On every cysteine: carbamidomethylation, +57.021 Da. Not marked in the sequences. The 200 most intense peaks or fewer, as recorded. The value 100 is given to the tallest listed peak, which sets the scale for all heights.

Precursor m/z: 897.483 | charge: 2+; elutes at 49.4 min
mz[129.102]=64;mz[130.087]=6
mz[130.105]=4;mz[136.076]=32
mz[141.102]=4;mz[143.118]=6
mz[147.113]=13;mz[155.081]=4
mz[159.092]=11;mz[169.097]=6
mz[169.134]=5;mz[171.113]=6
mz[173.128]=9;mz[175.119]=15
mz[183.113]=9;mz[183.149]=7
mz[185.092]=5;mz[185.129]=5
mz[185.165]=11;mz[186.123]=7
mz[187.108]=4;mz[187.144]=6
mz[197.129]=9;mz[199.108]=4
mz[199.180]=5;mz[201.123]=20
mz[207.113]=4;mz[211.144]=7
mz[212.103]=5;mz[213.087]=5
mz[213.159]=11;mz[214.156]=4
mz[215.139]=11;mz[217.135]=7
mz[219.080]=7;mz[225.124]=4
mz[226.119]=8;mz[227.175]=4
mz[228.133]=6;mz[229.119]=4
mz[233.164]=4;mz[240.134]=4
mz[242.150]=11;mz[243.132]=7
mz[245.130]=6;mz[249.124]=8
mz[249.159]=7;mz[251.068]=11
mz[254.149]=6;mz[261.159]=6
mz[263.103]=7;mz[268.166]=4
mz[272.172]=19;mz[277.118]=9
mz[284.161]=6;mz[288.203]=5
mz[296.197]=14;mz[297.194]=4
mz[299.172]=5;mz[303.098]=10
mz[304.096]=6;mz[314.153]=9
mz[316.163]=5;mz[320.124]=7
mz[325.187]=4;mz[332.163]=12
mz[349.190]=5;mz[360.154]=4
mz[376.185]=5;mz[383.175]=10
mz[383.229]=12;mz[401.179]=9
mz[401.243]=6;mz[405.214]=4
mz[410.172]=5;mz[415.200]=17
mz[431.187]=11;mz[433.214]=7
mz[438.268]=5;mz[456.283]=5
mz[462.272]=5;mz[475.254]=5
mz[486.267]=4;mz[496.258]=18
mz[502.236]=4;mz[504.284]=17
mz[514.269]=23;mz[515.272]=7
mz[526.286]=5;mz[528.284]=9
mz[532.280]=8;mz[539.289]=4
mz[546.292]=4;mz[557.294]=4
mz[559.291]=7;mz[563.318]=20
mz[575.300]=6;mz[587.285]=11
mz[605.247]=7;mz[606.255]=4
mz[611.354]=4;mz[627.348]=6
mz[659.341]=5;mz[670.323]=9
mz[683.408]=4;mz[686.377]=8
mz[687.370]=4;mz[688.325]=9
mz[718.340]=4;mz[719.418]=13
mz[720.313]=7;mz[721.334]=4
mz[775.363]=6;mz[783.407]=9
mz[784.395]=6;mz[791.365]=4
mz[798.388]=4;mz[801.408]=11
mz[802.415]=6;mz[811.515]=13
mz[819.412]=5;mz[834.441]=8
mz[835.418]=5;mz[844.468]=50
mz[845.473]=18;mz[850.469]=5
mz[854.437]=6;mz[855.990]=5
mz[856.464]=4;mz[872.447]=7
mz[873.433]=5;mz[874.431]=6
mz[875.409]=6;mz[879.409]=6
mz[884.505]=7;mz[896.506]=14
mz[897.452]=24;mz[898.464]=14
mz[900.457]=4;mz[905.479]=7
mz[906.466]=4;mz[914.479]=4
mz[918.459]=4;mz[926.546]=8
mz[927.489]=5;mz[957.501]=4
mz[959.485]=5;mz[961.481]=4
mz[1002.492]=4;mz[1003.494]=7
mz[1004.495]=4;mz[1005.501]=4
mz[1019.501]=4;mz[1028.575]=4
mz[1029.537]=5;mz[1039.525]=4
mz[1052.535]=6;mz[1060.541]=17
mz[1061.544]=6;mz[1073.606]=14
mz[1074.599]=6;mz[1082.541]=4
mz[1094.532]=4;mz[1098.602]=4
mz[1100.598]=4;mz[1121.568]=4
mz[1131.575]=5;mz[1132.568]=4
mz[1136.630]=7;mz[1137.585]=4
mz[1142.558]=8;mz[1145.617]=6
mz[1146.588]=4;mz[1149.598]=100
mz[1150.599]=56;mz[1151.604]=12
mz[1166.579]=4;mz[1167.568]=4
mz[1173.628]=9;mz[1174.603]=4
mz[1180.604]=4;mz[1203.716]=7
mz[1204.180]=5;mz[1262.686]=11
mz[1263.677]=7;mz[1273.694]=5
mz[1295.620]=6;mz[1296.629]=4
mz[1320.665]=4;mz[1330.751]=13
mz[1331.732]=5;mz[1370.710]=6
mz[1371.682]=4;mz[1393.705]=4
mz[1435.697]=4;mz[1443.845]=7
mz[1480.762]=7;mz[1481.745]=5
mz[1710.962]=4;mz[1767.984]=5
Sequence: VTISMIPFADGVTIAMK
Confidence in the match: 0.99
Mods: none; Matched intensity: 32%; Source protein: Uncharacterized protein (PMEA_00017078, A0AAU9VV09); Position in protein: 243-259; Order not fixed by the main ion series: V1-T2, G11-V12, A15-M16
Fragment matches:
y1-H2O: 129.102
y1-NH3: 130.087
y1-H2O+i: 130.105
y1: 147.113
a2: 173.128
b2-H2O: 183.113
b2: 201.123
b3-H2O: 296.197
internal PFA: 316.163
y3-NH3: 332.163
y3: 349.190
b4-H2O: 383.229
b4: 401.243
internal TISM: 433.214
y4: 462.272
a5: 504.284
b5-H2O: 514.269
b5-H2O+i: 515.272
b5: 532.280
y5-NH3: 546.292
y5: 563.318
y11²⁺: 575.300
internal PFADGV: 587.285
b6-H2O: 627.348
y7: 719.418
y8: 834.441
y9: 905.479
y10: 1052.535
y11-H2O: 1131.575
y11-H2O+i: 1132.568
y11: 1149.598
y11+i: 1150.599
y11+2i: 1151.604
y12: 1262.686
y13: 1393.705
y14: 1480.762

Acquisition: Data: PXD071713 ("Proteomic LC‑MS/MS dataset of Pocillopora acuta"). Material from Pocillopora acuta was analysed. Pools of 10 larvae extracted with TFA and neutralised with Tris, reduced (TCEP), alkylated (chloroacetamide), trypsin-digested and C18-desalted. NanoLC on CSH C18 with a 45 min gradient, Q Exactive HF, positive ESI, Top20 DDA. Conditions of this sample: material: whole larvae (pool of 10); time: planula larva. The proteins were cleaved with trypsin. The instrument in this experiment was Q Exactive HF; ions were fragmented by HCD.